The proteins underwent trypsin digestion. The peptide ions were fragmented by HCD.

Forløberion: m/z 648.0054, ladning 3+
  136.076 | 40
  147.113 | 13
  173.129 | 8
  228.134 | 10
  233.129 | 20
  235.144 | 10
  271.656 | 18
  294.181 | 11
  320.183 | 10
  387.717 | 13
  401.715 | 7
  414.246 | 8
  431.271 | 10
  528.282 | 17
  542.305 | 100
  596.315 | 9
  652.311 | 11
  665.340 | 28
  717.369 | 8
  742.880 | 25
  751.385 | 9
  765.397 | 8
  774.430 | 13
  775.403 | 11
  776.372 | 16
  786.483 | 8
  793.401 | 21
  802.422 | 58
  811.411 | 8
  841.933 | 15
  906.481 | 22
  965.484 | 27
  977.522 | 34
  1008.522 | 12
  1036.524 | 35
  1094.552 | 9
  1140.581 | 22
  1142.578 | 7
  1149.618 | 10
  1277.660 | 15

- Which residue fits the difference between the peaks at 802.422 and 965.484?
  For a gap of 163.062, the match is tyrosine (Y), with residue mass 163.063.

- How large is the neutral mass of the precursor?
  Subtract 1.00728 from the m/z and multiply the result by 3: 1940.994 Da.

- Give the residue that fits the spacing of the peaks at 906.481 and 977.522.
  For a gap of 71.041, the match is alanine (A), with residue mass 71.037.

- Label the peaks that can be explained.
  y1 +K 147.11, y2 +F 294.18, y4 +SF 528.28, y5 +H 665.34, y6 +Q 793.40, y7 +L 906.48, y8 +A 977.52, y9 +Y 1140.58, b3 +[Carbamyl]-TRI 414.25, b4 +Q 542.31, b4(2+) 271.66, b5(2+) +P 320.18, b6 +Y 802.42, b6(2+) 401.72, b7 +Y 965.48, b8 +A 1036.52, b10 +LQ 1277.66, b12(2+) +HS 751.39, y6-17 776.37, a6 774.43, a8 1008.52, Y immonium 136.08

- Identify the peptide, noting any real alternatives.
  [Carbamyl]-TRIQPYYALQHSFFK, 99%

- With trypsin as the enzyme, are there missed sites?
  The number of missed sites is 1: after R2.

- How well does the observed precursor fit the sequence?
  We calculate m/z 648.0038, so the error is +2.4 ppm.

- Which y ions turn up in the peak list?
  y1, y2, y4, y5, y6, y7, y8 and y9.